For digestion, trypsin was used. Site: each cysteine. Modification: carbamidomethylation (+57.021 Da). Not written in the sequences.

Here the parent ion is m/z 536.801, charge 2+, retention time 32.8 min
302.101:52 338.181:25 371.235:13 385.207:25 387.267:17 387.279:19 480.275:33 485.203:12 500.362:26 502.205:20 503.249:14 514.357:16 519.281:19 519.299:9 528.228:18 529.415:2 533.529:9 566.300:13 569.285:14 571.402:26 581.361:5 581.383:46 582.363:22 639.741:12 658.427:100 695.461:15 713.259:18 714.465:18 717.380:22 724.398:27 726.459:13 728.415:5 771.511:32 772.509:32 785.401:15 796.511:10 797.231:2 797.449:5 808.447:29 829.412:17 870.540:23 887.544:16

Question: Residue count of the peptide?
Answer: Its length is 10 residues.

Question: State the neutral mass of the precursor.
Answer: 1071.587 Da [(m/z − 1.00728) × 2].

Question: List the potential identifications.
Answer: DADISALVLR
Conf.: 0.99

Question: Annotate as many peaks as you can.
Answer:
ion	m/z
b3	302.101
y3	387.267
y4	500.362
b5	502.205
y5	571.402
y6	658.427
y7	771.511
y7 13C	772.509
b8	785.401